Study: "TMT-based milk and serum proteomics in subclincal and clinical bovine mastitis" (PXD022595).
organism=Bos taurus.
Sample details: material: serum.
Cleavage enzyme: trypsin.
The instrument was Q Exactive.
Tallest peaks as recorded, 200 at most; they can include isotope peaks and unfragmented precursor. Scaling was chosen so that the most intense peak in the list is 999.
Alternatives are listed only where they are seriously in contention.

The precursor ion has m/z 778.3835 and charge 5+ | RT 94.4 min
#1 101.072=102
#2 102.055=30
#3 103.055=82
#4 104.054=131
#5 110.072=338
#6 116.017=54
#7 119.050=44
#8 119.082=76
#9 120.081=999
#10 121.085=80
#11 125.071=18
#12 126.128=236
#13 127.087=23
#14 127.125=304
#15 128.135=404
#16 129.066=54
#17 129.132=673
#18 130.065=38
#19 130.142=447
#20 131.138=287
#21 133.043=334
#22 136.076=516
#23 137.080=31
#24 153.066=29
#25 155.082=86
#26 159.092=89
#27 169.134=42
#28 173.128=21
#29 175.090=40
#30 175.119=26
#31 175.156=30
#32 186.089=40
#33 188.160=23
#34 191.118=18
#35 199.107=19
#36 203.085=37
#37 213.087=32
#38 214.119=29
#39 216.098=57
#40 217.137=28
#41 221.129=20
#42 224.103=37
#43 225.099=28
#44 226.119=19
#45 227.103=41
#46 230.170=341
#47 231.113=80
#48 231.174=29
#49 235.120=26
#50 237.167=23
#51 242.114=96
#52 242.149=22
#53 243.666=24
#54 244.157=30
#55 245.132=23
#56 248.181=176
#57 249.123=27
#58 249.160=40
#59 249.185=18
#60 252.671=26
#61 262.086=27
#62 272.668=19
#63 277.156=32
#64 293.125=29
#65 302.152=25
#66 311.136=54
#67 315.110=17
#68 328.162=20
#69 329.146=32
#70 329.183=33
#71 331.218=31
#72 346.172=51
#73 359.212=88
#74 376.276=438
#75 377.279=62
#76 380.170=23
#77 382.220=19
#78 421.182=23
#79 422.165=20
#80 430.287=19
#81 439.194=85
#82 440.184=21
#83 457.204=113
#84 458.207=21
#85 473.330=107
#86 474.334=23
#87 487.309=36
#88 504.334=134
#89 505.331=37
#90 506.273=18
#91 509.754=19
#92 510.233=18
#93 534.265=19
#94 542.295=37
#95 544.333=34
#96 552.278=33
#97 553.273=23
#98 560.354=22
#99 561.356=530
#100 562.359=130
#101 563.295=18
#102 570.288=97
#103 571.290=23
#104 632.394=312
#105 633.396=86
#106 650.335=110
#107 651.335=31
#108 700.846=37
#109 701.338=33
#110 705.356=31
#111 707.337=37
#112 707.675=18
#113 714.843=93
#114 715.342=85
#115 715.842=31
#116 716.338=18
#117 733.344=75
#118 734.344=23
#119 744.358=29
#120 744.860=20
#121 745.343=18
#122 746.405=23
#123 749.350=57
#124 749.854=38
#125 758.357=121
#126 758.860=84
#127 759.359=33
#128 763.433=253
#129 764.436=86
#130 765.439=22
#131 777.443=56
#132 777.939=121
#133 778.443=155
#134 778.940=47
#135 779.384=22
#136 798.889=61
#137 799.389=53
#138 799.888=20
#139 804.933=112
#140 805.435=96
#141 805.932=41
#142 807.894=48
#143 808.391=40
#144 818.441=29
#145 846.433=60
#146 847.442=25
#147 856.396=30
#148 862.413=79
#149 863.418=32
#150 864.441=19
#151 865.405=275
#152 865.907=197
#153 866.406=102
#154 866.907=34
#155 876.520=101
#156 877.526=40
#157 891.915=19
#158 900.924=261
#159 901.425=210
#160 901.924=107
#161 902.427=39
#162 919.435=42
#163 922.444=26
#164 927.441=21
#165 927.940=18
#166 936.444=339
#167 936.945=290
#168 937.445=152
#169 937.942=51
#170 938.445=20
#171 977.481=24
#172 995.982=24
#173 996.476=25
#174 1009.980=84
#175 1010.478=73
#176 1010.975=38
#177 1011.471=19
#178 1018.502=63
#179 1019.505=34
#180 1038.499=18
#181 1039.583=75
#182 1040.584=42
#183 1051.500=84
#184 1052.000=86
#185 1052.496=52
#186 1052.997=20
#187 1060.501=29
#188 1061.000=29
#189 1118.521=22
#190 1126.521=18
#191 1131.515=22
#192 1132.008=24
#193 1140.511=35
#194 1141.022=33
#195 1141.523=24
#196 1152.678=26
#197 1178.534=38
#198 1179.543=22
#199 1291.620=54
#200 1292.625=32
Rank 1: [TMT6plex]-EFGSPDGVC[Carbamidomethyl]LHSVDAAFTC[Carbamidomethyl]PGSSQLYIMAGQK[TMT6plex] [0.99]
Modifications: a TMT 6/10/11-plex tag on the N-terminus, carbamidomethylation on C9, carbamidomethylation on C19 and a TMT 6/10/11-plex tag on K32
Chemical formula: C164[13C]8H265N41[15N]2O53S3
Theoretical neutral mass: 3886.8734 Da
Precursor mass error: +2.0 ppm
Cleavages seen: 23 of 31
Order not shown by the fragments: F2-S4, P5-D6, P20-L25
Fragment matches: 101.07 -> imm Q, 102.06 -> imm E, 104.05 -> imm M, 110.07 -> imm H, 120.08 -> imm F, 121.09 -> imm F isotope, 126.13 -> tag reporter, 127.09 -> int PG-CO, 127.13 -> tag reporter, 128.14 -> tag reporter, 129.07 -> int AG, 129.13 -> tag reporter, 130.14 -> tag reporter, 131.14 -> tag reporter, 133.04 -> imm C(cam), 136.08 -> imm Y, 137.08 -> imm Y isotope, 155.08 -> int PG, 175.09 -> int MA-CO, 186.09 -> int GQ, 203.09 -> int MA, 213.09 -> int PD, 216.10 -> int SQ, 217.14 -> int IM-CO, 221.13 -> int FT-CO, 224.10 -> int GSP-H2O, 225.10 -> int HS, 230.17 -> tag ion, 231.11 -> int FT-H2O, 231.17 -> tag ion isotope, 242.11 -> int GSP, 242.15 -> int QL, 244.16 -> y_2-NH3++, 245.13 -> int IM, 249.12 -> int FT, 249.16 -> int LY-CO, 252.67 -> y_2++, 262.09 -> int TC[Carbamidomethyl], 272.67 -> y_3-NH3++, 277.16 -> int LY, 315.11 -> int C[Carbamidomethyl]PG, 329.15 -> int PGSS, 329.18 -> int SQL, 331.22 -> a_1, 359.21 -> b_1, 376.28 -> y_1, 377.28 -> y_1 isotope, 382.22 -> y_5++, 439.19 -> int HSVD, 457.20 -> int PGSSQ, 458.21 -> int PGSSQ isotope, 487.31 -> y_2-NH3, 504.33 -> y_2, 544.33 -> y_3-NH3, 561.36 -> y_3, 562.36 -> y_3 isotope, 570.29 -> int PGSSQL, 571.29 -> int PGSSQL isotope, 632.39 -> y_4, 633.40 -> y_4 isotope, 650.34 -> b_4, 651.34 -> b_4 isotope, 714.84 -> b_11++, 715.34 -> b_11++ isotope, 715.84 -> b_11++ 2nd isotope, 716.34 -> b_11++ 3rd isotope, 746.41 -> y_5-NH3, 749.35 -> b_12-H2O++, 749.85 -> b_12-H2O++ isotope, 758.36 -> b_12++, 758.86 -> b_12++ isotope, 759.36 -> b_12++ 2nd isotope, 763.43 -> y_5, 764.44 -> y_5 isotope, 765.44 -> y_5 2nd isotope, 798.89 -> b_13-H2O++, 799.39 -> b_13-H2O++ isotope, 799.89 -> b_13-H2O++ 2nd isotope, 804.93 -> y_13++, 805.44 -> y_13++ isotope, 805.93 -> y_13++ 2nd isotope, 807.89 -> b_13++, 808.39 -> b_13++ isotope, 856.40 -> b_14-H2O++, 862.41 -> b_6, 863.42 -> b_6 isotope, 865.41 -> b_14++, 865.91 -> b_14++ isotope, 866.41 -> b_14++ 2nd isotope, 866.91 -> b_14++ 3rd isotope, 876.52 -> y_6, 877.53 -> y_6 isotope, 891.92 -> b_15-H2O++, 900.92 -> b_15++, 901.43 -> b_15++ isotope, 901.92 -> b_15++ 2nd isotope, 902.43 -> b_15++ 3rd isotope, 919.44 -> b_7, 927.44 -> b_16-H2O++, 927.94 -> b_16-H2O++ isotope, 936.44 -> b_16++, 936.95 -> b_16++ isotope, 937.45 -> b_16++ 2nd isotope, 937.94 -> b_16++ 3rd isotope, 1009.98 -> b_17++, 1010.48 -> b_17++ isotope, 1010.98 -> b_17++ 2nd isotope, 1011.47 -> b_17++ 3rd isotope, 1018.50 -> b_8, 1019.51 -> b_8 isotope, 1039.58 -> y_7, 1040.58 -> y_7 isotope, 1051.50 -> b_18-H2O++, 1052.00 -> b_18-H2O++ isotope, 1052.50 -> b_18-H2O++ 2nd isotope, 1053.00 -> b_18-H2O++ 3rd isotope, 1060.50 -> b_18++, 1061.00 -> b_18++ isotope, 1131.52 -> b_19-H2O++, 1132.01 -> b_19-H2O++ isotope, 1140.51 -> b_19++, 1141.02 -> b_19++ isotope, 1141.52 -> b_19++ 2nd isotope, 1178.53 -> b_9, 1179.54 -> b_9 isotope, 1291.62 -> b_10, 1292.63 -> b_10 isotope